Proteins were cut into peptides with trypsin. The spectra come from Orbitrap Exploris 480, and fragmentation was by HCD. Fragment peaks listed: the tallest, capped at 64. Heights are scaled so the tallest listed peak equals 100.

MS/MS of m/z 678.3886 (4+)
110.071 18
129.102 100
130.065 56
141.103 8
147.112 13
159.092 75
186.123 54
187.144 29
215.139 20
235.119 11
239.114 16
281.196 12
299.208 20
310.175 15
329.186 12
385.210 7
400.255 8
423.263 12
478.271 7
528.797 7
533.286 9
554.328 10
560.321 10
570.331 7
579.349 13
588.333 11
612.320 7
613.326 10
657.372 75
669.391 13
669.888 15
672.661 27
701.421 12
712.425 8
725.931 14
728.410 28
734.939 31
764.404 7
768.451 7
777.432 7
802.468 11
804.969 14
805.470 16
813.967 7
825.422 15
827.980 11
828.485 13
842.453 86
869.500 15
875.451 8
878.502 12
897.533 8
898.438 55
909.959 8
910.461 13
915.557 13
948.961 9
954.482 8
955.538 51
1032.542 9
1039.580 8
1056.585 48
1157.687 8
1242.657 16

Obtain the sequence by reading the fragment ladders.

In neutral form, the 4+ precursor at m/z 678.3886 has a mass of 2709.525 Da.

The y ions, taken from the C-terminus, build up from water plus a proton (19.018):
y1 147.112: +128.094 = K
y2 310.175: +163.063 = Y
y3 423.263: +113.088 = L/I
y4 560.321: +137.058 = H
y5 657.372: +97.051 = P
y6 728.410: +71.038 = A
y7 842.453: +114.043 = N
y8 955.538: +113.085 = L/I
y9 1056.585: +101.047 = T
y10 1242.657: +186.072 = W
Final y -> MH+: 1467.88 = residues left unassigned

b ladder as read from the N-terminus, with a proton (1.007) as the base:
b2 186.123: +185.116 = a gap (could be G + K, in either order)
b3 299.208: +113.085 = L/I
b4 400.255: +101.047 = T
b6 588.333: +188.078 = a gap (could be G + M, or S + T, in either order)
b7 701.421: +113.088 = L/I
b8 802.468: +101.047 = T
b9 915.557: +113.089 = L/I
b11 1157.687: +242.130 = a gap (could be E + L/I, or K + N, in either order)

Across the two ladders, b 1157.687 to the complement of y 1242.657: 311.20 = residues left unassigned

Together the steps give (185.116 Da)LT(188.078 Da)LTL(242.130 Da)(311.20 Da)WTLNAPHLYK, with each open stretch written as its mass. Read L as L or I.

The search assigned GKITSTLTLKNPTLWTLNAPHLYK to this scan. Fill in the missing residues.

GK accounts for the 185.116 gap (calc. 185.116).
ST accounts for the 188.078 gap (calc. 188.080).
KN accounts for the 242.130 gap (calc. 242.138).
PTL accounts for the 311.20 gap (calc. 311.185).
The peptide's calculated mass is 2709.522 Da.

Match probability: 99%
Ions assigned: imm H = 110.071, y1-H2O = 129.102, b3-H2O²⁺ = 141.103, y1 = 147.112, imm W = 159.092, b2 = 186.123, int. IT-CO = 187.144, int. IT = 215.139, int. PH = 235.119, b3-H2O = 281.196, b3 = 299.208, y2 = 310.175, y5²⁺ = 329.186, b4 = 400.255, y3 = 423.263, y8²⁺ = 478.271, y9²⁺ = 528.797, y4 = 560.321, b6-H2O = 570.331, b11²⁺ = 579.349, b6 = 588.333, y10-NH3²⁺ = 613.326, y5 = 657.372, b13-H2O²⁺ = 669.391, b13-NH3²⁺ = 669.888, b7 = 701.421, b14-H2O²⁺ = 725.931, y6 = 728.410, b14²⁺ = 734.939, y13²⁺ = 777.432, b8 = 802.468, y7-NH3 = 825.422, b15²⁺ = 827.980, b15²⁺ isotope = 828.485, y7 = 842.453, b16-H2O²⁺ = 869.500, b16²⁺ = 878.502, b9-H2O = 897.533, b9 = 915.557, y8 = 955.538, y9 = 1056.585, b11 = 1157.687, y10 = 1242.657